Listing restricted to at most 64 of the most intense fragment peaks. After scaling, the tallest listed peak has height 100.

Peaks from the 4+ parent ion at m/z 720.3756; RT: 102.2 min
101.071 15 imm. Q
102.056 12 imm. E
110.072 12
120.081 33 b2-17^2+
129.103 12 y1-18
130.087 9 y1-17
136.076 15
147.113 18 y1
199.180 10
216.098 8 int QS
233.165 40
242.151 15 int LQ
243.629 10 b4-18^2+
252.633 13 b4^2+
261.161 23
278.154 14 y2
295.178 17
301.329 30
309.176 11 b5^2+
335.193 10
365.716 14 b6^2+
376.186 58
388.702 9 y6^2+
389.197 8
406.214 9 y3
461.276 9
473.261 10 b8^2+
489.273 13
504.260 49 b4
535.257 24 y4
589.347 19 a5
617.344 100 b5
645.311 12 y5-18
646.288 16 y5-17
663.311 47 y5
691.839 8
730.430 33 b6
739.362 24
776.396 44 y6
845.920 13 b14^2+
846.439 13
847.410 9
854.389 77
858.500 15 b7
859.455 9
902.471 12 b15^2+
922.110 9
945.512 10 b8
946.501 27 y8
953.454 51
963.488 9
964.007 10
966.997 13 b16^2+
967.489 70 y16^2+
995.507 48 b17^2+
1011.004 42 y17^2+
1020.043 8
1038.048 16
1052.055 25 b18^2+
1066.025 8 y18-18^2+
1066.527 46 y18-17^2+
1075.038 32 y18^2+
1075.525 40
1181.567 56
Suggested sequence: RVTM(+15.99)ILQSPSFREELEGLIQEQMK (99%)
Modified residues: oxidation on M4 | Chemical formula: C124H208N34O40S2 | Monoisotopic mass: 2877.4728 Da | Share of listed intensity explained: 61% | Cleavages seen: 15 of 23 | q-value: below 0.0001
Looks chimeric with: LFDLVDGFAESTK (2+, m/z 721.36): b2 261.161, y3 335.193, b3 376.186, b4 489.273, y7 739.362, y8 854.389, y9 953.454, y11 1181.567

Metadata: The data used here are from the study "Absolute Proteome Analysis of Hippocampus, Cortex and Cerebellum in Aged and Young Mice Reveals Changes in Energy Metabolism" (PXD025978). The sample was obtained from Mus musculus. Sample details: strain: C57BL/10J; extract: SDS lysate, MED FASP LysC and trypsin digest. The protein sample was treated with trypsin for digestion. MS instrument: Q Exactive HF | fragmentation: HCD.